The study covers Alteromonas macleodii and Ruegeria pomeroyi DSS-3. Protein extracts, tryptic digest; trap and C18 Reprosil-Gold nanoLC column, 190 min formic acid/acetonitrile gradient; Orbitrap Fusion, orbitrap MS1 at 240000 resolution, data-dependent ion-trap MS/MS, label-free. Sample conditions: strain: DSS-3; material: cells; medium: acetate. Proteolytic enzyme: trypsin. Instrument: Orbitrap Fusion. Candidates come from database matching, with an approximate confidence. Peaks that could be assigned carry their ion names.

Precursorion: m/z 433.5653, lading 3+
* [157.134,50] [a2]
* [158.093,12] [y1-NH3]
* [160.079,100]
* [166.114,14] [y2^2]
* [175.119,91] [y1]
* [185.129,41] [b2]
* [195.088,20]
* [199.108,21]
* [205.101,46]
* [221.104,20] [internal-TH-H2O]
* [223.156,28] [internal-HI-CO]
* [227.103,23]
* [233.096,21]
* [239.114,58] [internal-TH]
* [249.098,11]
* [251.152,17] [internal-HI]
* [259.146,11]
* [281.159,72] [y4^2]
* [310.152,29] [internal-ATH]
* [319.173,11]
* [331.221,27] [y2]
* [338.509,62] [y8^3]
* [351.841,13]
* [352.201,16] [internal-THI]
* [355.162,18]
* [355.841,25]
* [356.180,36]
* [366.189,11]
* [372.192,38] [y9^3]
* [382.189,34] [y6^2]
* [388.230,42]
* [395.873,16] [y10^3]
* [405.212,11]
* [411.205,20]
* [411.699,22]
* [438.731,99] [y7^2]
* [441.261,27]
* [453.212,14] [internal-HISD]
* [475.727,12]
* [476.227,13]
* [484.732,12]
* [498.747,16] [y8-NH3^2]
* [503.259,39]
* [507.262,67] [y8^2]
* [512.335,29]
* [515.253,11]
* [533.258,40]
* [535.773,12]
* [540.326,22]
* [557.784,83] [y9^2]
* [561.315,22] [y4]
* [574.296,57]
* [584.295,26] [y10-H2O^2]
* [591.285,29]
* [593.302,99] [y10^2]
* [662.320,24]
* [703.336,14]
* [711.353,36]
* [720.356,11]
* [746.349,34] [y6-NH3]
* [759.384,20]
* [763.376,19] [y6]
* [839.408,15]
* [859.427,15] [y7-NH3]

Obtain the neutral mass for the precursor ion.
From (m/z − 1.00728) × 3 we get 1297.674 Da.

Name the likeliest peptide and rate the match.
IATHISDTERR
Confidence in the match: high
Also possible: n/a
Likely interfering peptide: MTPEQHADAAAR, 3+, precursor 433.20. Ions: 233.10 [b2] | 388.23 [y4] | 503.26 [y5] | 574.30 [y6] | 711.35 [y7] | 839.41 [y8]